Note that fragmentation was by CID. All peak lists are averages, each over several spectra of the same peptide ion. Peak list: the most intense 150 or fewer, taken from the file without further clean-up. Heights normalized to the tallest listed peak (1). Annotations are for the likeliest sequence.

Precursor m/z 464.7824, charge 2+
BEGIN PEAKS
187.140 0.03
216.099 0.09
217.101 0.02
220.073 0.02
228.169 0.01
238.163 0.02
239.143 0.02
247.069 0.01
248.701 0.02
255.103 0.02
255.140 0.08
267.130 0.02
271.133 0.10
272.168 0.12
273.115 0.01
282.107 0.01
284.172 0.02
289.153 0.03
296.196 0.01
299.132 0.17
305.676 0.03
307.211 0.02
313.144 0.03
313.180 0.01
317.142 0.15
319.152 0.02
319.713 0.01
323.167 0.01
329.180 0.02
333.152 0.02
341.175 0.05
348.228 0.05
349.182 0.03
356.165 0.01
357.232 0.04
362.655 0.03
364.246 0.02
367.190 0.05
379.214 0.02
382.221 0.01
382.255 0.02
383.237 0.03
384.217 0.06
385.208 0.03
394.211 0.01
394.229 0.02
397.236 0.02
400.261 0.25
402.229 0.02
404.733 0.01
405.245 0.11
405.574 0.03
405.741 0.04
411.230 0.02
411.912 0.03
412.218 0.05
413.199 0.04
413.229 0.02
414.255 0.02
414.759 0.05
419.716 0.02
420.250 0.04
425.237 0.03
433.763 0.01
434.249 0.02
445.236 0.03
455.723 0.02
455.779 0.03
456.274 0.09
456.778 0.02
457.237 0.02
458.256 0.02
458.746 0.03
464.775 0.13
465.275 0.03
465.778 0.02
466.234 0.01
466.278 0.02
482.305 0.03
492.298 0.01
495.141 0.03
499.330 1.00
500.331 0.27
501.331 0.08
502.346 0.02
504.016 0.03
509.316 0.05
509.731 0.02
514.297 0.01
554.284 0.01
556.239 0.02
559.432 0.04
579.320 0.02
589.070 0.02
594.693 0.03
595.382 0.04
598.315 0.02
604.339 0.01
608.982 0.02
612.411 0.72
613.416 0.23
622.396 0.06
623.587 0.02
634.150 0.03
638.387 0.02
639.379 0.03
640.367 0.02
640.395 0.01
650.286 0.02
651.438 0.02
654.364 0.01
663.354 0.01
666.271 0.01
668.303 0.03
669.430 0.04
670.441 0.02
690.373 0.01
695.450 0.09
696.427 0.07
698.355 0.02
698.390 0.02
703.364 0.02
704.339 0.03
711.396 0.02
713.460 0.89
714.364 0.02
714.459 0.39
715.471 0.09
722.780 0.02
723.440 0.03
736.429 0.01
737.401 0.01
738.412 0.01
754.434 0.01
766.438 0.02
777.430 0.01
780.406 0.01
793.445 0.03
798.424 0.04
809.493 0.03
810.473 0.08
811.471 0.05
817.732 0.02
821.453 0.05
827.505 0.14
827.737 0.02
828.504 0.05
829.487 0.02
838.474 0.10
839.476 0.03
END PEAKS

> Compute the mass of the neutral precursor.
Evaluating 2 × (m/z − 1.00728) gives 927.550 Da.

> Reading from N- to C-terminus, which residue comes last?
It is arginine (R).

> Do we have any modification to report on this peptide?
The answer is no.

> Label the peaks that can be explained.
y4 at 499.33; y6 at 713.46; y5 at 612.41; y6 isotope at 714.46; y4 isotope at 500.33; y3 at 400.26; y5 isotope at 613.42; b3-18 at 299.13; b3 at 317.14; y7 at 827.51; precursor^2 at 464.78; y2 at 272.17; y7-18^2 at 405.25; b2 at 216.10; y6-18 at 695.45; y6 2nd isotope at 715.47; y2-17 at 255.14; y4 2nd isotope at 501.33; y7-17 at 810.47; y6-17 at 696.43; y6-18^2 at 348.23; y7-17 isotope at 811.47; b4-18 at 412.22; y7 isotope at 828.50; y7-17^2 at 405.74; y6^2 at 357.23; b4-17 at 413.20; y5-17 at 595.38; y4-17 at 482.31; precursor^2 isotope at 465.28; a3 at 289.15; y7-18 at 809.49; precursor-18^2 at 455.78; b6-18 at 639.38; y3-17 at 383.24; b2 isotope at 217.10; y7^2 at 414.26; y3-18 at 382.26; b6-17 at 640.37; precursor^2 2nd isotope at 465.78; internal NTI at 329.18; b7-18 at 736.43; b7 at 754.43; internal VK at 228.17; b7-17 at 737.40

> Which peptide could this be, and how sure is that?
* TNTIVKPR | near certain

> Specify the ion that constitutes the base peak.
Assignment for m/z 499.330: y4, i.e. the last 4 residues (VKPR), charge 1+.

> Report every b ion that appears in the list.
b2, b3 and b7.

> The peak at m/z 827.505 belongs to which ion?
That peak, m/z 827.505, is y7: the last 7 residues (NTIVKPR), charge 1+.

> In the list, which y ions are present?
y2, y3, y4, y5, y6 and y7.